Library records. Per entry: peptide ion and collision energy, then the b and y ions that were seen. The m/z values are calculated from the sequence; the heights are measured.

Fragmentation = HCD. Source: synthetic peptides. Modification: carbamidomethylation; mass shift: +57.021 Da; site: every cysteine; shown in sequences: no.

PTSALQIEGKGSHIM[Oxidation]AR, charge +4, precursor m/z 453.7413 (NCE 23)
175.1190 <1> <y1>,
199.1077 <21> <b2>,
246.1561 <1> <y2>,
253.6414 <7> <y4(2+)>,
286.1397 <2> <b3>,
322.1709 <2> <y5(2+)>,
324.8396 <10> <y9(3+)>,
357.1768 <15> <b4>,
367.8538 <8> <y10(3+)>,
393.1915 <8> <y3>,
394.1976 <7> <y7(2+)>,
405.5485 <15> <y11(3+)>,
436.2299 <12> <b13(3+)>,
448.2347 <16> <y12(3+)>,
458.2451 <5> <y8(2+)>,
470.2609 <21> <b5>,
473.9245 <2> <b14(3+)>,
485.9294 <14> <y13(3+)>,
486.7558 <46> <y9(2+)>,
506.2755 <8> <y4>,
509.6084 <13> <y14(3+)>,
538.6191 <100> <y15(3+)>,
551.2771 <51> <y10(2+)>,
572.3017 <74> <y16(3+)>,
598.3195 <23> <b6>,
607.8192 <44> <y11(2+)>,
643.3344 <1> <y5>,
653.8411 <6> <b13(2+)>,
671.8484 <10> <y12(2+)>,
711.4036 <4> <b7>,
728.3904 <5> <y13(2+)>,
763.9090 <2> <y14(2+)>,
787.3879 <2> <y7>,
807.4250 <2> <y15(2+)>

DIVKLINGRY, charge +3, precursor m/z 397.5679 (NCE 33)
182.0812 <7> <y1>,
229.1183 <22> <b2>,
328.1867 <7> <b3>,
338.1823 <2> <y2>,
395.2037 <100> <y3>,
432.2585 <1> <y7(2+)>,
456.2816 <4> <b4>,
481.7927 <1> <y8(2+)>,
509.2467 <3> <y4>,
569.3657 <17> <b5>,
622.3307 <3> <y5>,
735.4148 <5> <y6>

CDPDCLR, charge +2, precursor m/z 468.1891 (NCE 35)
175.1190 <9> <y1>,
276.0649 <16> <b2>,
288.2030 <3> <y2>,
330.6603 <24> <y5(2+)>,
373.1176 <6> <b3>,
388.1738 <1> <y6(2+)>,
448.2337 <29> <y3>,
488.1446 <1> <b4>,
563.2606 <22> <y4>,
660.3134 <100> <y5>,
775.3403 <4> <y6>

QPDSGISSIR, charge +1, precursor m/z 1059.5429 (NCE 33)
175.1190 <19> <y1>,
288.2030 <6> <y2>,
375.2350 <5> <y3>,
462.2671 <5> <y4>,
485.1991 <2> <b5>,
575.3511 <2> <y5>,
598.2831 <3> <b6>,
632.3726 <5> <y6>,
719.4046 <100> <y7>,
834.4316 <28> <y8>,
885.4312 <5> <b9>,
931.4843 <4> <y9>

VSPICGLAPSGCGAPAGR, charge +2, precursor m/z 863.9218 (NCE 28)
175.1190 <1> <y1>,
187.1077 <1> <b2>,
232.1404 <2> <y2>,
284.1605 <2> <b3>,
303.1775 <1> <y3>,
397.2445 <4> <b4>,
400.2303 <14> <y4>,
465.2165 <1> <y10(2+)>,
471.2674 <1> <y5>,
500.7351 <1> <y11(2+)>,
528.2889 <3> <y6>,
557.2752 <4> <b5>,
557.2771 <4> <y12(2+)>,
614.2966 <2> <b6>,
665.8032 <6> <y14(2+)>,
688.3195 <1> <y7>,
727.3807 <9> <b7>,
745.3410 <3> <y8>,
770.8716 <59> <y16(2+)>,
798.4178 <18> <b8>,
814.3876 <6> <y17(2+)>,
929.4258 <100> <y10>,
1000.4629 <40> <y11>,
1113.5470 <7> <y12>,
1170.5684 <19> <y13>,
1327.6133 <2> <b14>,
1330.5991 <18> <y14>,
1443.6831 <1> <y15>,
1540.7358 <1> <y16>